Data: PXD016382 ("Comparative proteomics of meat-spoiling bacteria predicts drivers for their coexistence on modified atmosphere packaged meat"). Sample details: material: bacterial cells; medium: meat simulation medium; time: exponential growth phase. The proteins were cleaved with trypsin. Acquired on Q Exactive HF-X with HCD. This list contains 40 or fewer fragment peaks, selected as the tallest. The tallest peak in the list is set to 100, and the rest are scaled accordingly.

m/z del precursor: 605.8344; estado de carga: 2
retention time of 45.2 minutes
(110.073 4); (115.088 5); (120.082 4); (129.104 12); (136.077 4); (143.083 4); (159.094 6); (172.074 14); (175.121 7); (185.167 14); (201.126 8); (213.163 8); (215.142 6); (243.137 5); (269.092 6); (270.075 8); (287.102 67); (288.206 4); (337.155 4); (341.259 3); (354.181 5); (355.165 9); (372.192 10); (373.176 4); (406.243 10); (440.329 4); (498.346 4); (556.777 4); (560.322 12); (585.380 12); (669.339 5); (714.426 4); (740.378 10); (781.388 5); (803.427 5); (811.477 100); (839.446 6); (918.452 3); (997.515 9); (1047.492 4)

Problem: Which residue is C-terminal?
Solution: Arginine, i.e. R.

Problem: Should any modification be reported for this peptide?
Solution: Modifications to report: none.

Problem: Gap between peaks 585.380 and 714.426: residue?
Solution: Observed difference: 129.046. Matching residue: glutamate (E). Residue mass: 129.043.

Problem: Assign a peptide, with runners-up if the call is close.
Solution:
* GNDIPESPILR	99%

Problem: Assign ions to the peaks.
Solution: {"y_1 +R": 175.121, "y_2 +L": 288.206, "y_4 +PI": 498.346, "y_5 +S": 585.380, "y_6 +E": 714.426, "y_7 +P": 811.477, "y_7^2": 406.243, "b_2 +GN": 172.074, "b_3 +D": 287.102, "b_3-H2O": 269.092, "b_3-NH3": 270.075}

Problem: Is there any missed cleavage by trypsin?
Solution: Missed sites: 0.

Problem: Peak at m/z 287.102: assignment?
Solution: Ion b_3 is the peak at m/z 287.102: the first 3 residues (GND), charge 1+.

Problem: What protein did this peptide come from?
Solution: Endopeptidase (KIJ07_01310, A0ABS7V128, Leuconostoc gelidum), residues 53 to 63.

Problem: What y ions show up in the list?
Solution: y1, y2, y4, y5, y6 and y7.